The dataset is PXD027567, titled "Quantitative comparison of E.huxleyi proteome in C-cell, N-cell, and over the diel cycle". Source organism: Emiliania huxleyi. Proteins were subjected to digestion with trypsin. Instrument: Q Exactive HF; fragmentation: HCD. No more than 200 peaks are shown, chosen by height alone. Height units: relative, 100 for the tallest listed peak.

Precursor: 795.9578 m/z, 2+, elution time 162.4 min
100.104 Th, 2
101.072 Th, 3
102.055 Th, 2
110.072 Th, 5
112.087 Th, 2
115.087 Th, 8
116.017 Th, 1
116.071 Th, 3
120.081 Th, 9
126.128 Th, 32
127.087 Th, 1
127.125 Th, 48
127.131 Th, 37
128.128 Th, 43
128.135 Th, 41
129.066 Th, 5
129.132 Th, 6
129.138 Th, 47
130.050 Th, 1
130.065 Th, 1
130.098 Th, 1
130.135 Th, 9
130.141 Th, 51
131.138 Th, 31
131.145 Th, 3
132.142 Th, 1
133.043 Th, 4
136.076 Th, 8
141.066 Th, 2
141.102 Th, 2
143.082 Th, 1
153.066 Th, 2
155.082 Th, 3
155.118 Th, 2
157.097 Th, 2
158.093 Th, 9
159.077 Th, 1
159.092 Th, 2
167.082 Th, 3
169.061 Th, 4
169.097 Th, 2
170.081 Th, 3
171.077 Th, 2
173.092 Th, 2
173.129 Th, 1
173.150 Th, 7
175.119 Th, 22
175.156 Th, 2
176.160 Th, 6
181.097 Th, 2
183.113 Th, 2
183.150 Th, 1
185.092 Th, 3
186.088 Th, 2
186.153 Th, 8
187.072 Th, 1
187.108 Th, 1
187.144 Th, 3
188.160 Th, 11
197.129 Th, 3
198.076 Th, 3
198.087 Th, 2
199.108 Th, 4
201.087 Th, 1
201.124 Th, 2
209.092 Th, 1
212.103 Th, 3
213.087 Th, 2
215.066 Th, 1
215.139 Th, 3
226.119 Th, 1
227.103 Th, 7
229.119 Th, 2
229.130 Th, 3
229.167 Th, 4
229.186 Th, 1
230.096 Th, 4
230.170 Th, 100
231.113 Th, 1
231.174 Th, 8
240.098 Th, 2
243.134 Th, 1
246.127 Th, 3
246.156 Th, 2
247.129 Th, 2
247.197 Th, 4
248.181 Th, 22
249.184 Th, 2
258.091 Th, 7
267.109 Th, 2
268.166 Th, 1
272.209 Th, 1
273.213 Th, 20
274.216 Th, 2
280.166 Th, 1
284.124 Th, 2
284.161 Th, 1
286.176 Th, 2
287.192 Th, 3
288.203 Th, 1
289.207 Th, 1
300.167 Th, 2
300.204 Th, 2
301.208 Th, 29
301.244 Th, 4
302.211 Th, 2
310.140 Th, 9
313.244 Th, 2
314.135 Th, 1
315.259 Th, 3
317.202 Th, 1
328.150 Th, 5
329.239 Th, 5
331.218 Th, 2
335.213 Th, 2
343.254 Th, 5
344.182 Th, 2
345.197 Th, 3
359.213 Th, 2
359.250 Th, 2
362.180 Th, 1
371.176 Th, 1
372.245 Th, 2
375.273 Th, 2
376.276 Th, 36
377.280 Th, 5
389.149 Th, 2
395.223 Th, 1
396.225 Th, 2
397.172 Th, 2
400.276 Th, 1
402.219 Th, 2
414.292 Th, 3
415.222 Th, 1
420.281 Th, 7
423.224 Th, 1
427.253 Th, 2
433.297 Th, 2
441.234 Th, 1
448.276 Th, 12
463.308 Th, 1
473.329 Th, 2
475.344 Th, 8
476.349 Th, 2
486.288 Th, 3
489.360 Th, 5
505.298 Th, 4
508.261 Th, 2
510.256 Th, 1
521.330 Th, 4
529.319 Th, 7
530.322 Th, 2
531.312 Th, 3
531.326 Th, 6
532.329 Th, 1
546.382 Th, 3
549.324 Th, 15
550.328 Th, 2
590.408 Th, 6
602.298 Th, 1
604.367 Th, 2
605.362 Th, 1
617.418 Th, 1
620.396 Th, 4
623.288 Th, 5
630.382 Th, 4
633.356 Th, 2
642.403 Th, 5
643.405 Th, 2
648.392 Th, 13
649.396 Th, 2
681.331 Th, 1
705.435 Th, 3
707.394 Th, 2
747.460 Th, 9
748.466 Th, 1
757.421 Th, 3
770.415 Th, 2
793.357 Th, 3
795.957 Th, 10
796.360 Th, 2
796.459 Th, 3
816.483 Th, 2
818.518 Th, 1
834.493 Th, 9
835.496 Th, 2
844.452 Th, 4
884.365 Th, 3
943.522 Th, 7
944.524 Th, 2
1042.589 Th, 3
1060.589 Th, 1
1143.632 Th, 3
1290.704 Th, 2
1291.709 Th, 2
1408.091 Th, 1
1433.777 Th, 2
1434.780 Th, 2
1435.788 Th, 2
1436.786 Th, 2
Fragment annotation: y_1 at 175.119; y_2 at 246.156; y_5 at 531.326; y_7 at 757.421; y_8 at 844.452; y_9 at 943.522; y_10 at 1042.589; y_11 at 1143.632; y_12 at 1290.704; b_1 at 301.208; b_2 at 448.276; b_3 at 549.324; b_4 at 648.392; b_5 at 747.460; b_6 at 834.493; b_8 at 1060.589; y_1-NH3 at 158.093; y_2-NH3 at 229.130; y_3-NH3 at 300.167; b_3-H2O at 531.312; b_4-H2O at 630.382; b_6-H2O at 816.483; a_1 at 273.213; a_2 at 420.281; a_3 at 521.330; a_4 at 620.396; precursor(2+) at 795.957; int(VVS-H2O) at 268.166; int(VSP) at 284.161; int(VVS) at 286.176; int(PET-H2O) at 310.140; int(SPE) at 314.135; int(PET) at 328.150; int(ETL) at 344.182; int(PETL) at 441.234; imm. E at 102.055; imm. R-NH3 at 112.087; imm. F at 120.081; tag ion at 230.170; reporter at 126.128; reporter at 127.125; reporter at 127.131; reporter at 128.128; reporter at 128.135; reporter at 129.132; reporter at 129.138; reporter at 130.135; reporter at 130.141; reporter at 131.138; reporter at 131.145; reporter 13C at 132.142; tag ion 13C at 231.174; a_1 13C at 274.216; b_1 13C at 302.211; y_5 13C at 532.329; b_3 13C at 550.328; b_4 13C at 649.396; b_5 13C at 748.466; precursor(2+) 13C at 796.459; b_6 13C at 835.496; y_9 13C at 944.524; y_12 13C at 1291.709
Match: [TMT6plex]-AFTVVSPETLAAR (0.99)
Modified residues: a TMT 6/10/11-plex tag on the N-terminus
Explained intensity: 64%
Bond coverage: 9 of 12
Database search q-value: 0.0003
Protein: CSN8/PSMD8/EIF3K domain-containing protein (EHUX00137_LOCUS20526, A0A6V2RTM0)
Residues: 142-154
Taxon: Emiliania huxleyi
Apparently also in the isolation window: [TMT6plex]-IADLM[Oxidation]QQAEYAGDDAAVK[TMT6plex] (3+), giving y_1 at 376.276; b_2 at 414.292; y_2 at 475.344; b_3 at 529.319; y_3 at 546.382; y_4 at 617.418; b_4 at 642.403